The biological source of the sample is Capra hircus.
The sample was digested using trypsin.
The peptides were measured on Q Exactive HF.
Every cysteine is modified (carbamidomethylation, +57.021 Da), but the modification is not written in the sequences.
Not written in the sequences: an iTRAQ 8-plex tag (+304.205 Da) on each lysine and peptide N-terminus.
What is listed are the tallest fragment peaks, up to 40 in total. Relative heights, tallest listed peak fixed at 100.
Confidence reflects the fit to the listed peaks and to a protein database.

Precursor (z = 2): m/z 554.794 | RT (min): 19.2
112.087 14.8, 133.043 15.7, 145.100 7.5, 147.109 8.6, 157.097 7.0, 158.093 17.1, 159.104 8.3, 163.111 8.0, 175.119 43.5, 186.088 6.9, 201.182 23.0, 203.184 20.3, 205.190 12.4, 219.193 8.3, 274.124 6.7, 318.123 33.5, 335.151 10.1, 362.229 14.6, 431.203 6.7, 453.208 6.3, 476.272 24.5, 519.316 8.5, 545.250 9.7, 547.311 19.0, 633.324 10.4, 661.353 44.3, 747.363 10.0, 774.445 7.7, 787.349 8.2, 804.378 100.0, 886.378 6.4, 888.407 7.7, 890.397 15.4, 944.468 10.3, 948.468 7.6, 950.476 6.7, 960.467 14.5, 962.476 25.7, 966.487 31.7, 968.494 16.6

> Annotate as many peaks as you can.
mz,ion
175.119,y1
335.151,y2
633.324,y5
747.363,y6
362.229,b1
476.272,b2
547.311,b3
661.353,b4
774.445,b5
158.093,y1-NH3
318.123,y2-NH3
431.203,y3-NH3
545.250,y4-NH3
519.316,a3
112.087,Imm-R-NH3
133.043,Imm-C(cam)

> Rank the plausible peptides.
GNANLCR
Probability: 0.99

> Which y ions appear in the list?
y1, y2, y5 and y6.

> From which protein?
Ankyrin repeat and FYVE domain containing 1 (A0A8C2RJD8), residues 1098 to 1104; the same sequence is also encoded elsewhere (other genes: 2).

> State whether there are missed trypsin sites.
Missed sites: 0.